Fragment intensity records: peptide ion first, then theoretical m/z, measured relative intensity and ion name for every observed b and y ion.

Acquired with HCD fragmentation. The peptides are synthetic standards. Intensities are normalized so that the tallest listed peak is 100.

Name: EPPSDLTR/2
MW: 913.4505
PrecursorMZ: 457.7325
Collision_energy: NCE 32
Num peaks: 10
175.119 6 y1
227.103 6 b2
276.167 4 y2
344.685 41 y6 2+
389.251 35 y3
393.211 11 y7 2+
504.278 16 y4
591.310 40 y5
639.298 3 b6
688.362 100 y6

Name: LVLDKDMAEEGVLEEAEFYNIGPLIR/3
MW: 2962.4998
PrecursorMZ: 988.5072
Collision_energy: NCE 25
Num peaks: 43
175.119 18 y1
213.160 9 b2
288.203 6 y2
326.244 2 b3
441.271 2 b4
498.340 82 y4
555.361 100 y5
569.366 2 b5
572.781 2 b10 2+
601.292 16 b11 2+
611.335 1 y10 2+
646.854 1 y11 2+
650.826 15 b12 2+
668.445 18 y6
684.393 2 b6
707.368 8 b13 2+
771.890 11 b14 2+
782.488 37 y7
815.433 8 b7
832.438 2 y14 2+
836.411 12 b15 2+
871.930 9 b16 2+
886.470 8 b8
936.451 13 b17 2+
945.552 40 y8
1009.985 4 b18 2+
1015.513 8 b9
1091.517 3 b19 2+
1092.620 30 y9
1144.555 7 b10
1148.538 4 b20 2+
1201.577 11 b11
1205.080 12 b21 2+
1221.663 22 y10
1233.591 4 b22 2+
1292.700 16 y11
1300.645 25 b12
1413.729 8 b13
1421.742 9 y12
1542.772 5 b14
1550.785 7 y13
1663.869 4 y14
1671.815 2 b15

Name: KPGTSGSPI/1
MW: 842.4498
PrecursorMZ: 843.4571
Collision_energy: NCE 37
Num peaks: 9
226.155 20 b2
229.155 100 y2
283.176 10 b3
316.187 13 y3
384.224 7 b4
471.256 10 b5
528.278 22 b6
615.310 59 b7
715.362 52 y8

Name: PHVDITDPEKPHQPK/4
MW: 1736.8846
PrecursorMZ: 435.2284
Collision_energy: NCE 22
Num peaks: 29
147.113 2 y1
225.111 3 b4 2+
235.119 7 b2
244.166 5 y2
281.653 1 b5 2+
320.847 30 y8 3+
332.177 10 b6 2+
334.187 2 b3
359.189 7 y9 3+
367.719 1 y6 2+
389.690 10 b7 2+
392.872 6 y10 3+
430.566 1 y11 3+
432.240 2 y7 2+
449.214 27 b4
480.767 100 y8 2+
501.932 1 y13 3+
531.267 1 b14 3+
538.280 45 y9 2+
547.618 2 y14 3+
562.298 31 b5
566.785 1 b10 2+
588.804 20 y10 2+
606.336 7 y5
645.346 5 y11 2+
663.346 4 b6
702.859 1 y12 2+
734.431 2 y6
778.373 8 b7

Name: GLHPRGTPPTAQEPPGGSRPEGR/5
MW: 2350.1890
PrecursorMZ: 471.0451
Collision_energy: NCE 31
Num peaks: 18
171.113 13 b2
175.119 4 y1
181.095 4 y3 2+
232.140 8 y2
304.826 8 y9 3+
308.172 10 b3
337.177 40 y10 3+
408.210 14 y8 2+
408.727 8 b8 2+
456.736 100 y9 2+
458.236 11 y4
505.262 85 y10 2+
507.778 22 b10 2+
543.296 17 b11 2+
569.784 10 y11 2+
671.847 8 b13 2+
719.395 8 b7
1085.585 4 b11

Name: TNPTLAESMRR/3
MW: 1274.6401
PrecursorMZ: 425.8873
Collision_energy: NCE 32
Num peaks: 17
175.119 50 y1
216.098 17 b2
275.150 5 y4 2+
313.151 1 b3
331.220 1 y2
339.671 2 y5 2+
375.190 33 y6 2+
431.732 21 y7 2+
462.261 1 y3
482.256 38 y8 2+
530.782 100 y9 2+
549.293 4 y4
587.803 4 y10 2+
678.335 2 y5
749.372 4 y6
862.456 2 y7
963.504 2 y8

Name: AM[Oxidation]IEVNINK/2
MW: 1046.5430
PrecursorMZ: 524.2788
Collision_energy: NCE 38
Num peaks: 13
147.113 21 y1
219.080 100 b2
261.156 78 y2
332.164 11 b3
374.240 28 y3
415.243 1 y7 2+
461.206 6 b4
488.283 33 y4
560.275 2 b5
587.351 32 y5
674.318 1 b6
716.394 29 y6
829.478 26 y7